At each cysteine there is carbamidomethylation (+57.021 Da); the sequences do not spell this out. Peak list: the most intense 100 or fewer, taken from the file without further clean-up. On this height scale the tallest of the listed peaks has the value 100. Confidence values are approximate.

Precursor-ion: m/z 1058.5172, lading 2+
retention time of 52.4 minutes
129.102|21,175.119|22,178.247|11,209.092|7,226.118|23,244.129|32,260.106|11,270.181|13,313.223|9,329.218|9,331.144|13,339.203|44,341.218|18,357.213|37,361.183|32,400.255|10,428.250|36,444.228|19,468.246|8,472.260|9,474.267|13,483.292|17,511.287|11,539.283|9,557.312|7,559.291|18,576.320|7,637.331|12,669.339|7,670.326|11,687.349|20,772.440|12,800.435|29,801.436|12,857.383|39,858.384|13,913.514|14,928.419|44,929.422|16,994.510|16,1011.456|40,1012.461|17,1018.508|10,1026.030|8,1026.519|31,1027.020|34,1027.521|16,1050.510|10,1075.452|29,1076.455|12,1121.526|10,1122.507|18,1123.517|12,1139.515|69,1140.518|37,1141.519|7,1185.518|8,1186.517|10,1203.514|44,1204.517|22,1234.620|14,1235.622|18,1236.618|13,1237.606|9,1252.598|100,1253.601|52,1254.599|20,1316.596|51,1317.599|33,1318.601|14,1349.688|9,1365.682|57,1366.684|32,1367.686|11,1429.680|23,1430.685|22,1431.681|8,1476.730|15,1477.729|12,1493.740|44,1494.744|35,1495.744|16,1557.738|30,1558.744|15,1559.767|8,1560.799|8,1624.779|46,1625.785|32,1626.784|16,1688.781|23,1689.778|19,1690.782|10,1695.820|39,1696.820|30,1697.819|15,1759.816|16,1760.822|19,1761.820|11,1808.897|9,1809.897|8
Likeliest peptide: DKLAMQIIQM(+15.99)AGM(+31.99)YLGER
Reliability: high, 90%
Modified residues: oxidation on M10 and dioxidation on M13; Calculated mass: 2115.0163 Da; Intensity explained: 84%; Cleavages seen: 14 of 17; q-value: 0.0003
Marked peaks: y1 (175.119), b2-H2O (226.118), b2 (244.129), int(MQ) (260.106), int(KLA) (313.223), a3 (329.218), int(AMQ) (331.144), b3-H2O (339.203), b3 (357.213), y3 (361.183), a4 (400.255), b4 (428.250), int(LAMQ) (444.228), y4 (474.267), int(QIIQ) (483.292), b5 (559.291), y5 (637.331), b6-H2O (669.339), b6-NH3 (670.326), b6 (687.349), a7 (772.440), b7 (800.435), b7 M+1 (801.436), y7 (857.383), y7 M+1 (858.384), b8 (913.514), y8 (928.419), y8 M+1 (929.422), y9-CH4SO (1011.456), y9-CH4SO M+1 (1012.461), p-CH4SO^2+ (1026.519), p-CH4SO^2+ M+1 (1027.020), p-CH4SO^2+ M+2 (1027.521), y9 (1075.452), y9 M+1 (1076.455), y10-CH4SO (1139.515), y10-CH4SO M+1 (1140.518), y10-CH4SO M+2 (1141.519), y10 (1203.514), y10 M+1 (1204.517), y11-CH4SO (1252.598), y11-CH4SO M+1 (1253.601), y11-CH4SO M+2 (1254.599), y11 (1316.596), y11 M+1 (1317.599), y11 M+2 (1318.601), y12-CH4SO (1365.682), y12-CH4SO M+1 (1366.684), y12-CH4SO M+2 (1367.686), y12 (1429.680), y12 M+1 (1430.685), y12 M+2 (1431.681), y13-CH4SO (1493.740), y13-CH4SO M+1 (1494.744), y13-CH4SO M+2 (1495.744), y13 (1557.738), y13 M+1 (1558.744), y14-CH4SO (1624.779), y14-CH4SO M+1 (1625.785), y14-CH4SO M+2 (1626.784), y14 (1688.781), y14 M+1 (1689.778), y14 M+2 (1690.782), y15-CH4SO (1695.820), y15-CH4SO M+1 (1696.820), y15-CH4SO M+2 (1697.819), y15 (1759.816), y15 M+1 (1760.822), y15 M+2 (1761.820), y16-CH4SO (1808.897), y16-CH4SO M+1 (1809.897)

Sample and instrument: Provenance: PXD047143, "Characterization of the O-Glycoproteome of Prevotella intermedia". Biological source: Prevotella intermedia ATCC 25611 = DSM 20706. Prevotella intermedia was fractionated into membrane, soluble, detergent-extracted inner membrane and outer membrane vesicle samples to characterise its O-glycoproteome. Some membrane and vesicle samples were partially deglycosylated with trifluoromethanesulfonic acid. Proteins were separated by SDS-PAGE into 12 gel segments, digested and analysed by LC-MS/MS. The digesting enzyme was trypsin. The instrument was Orbitrap Fusion Lumos.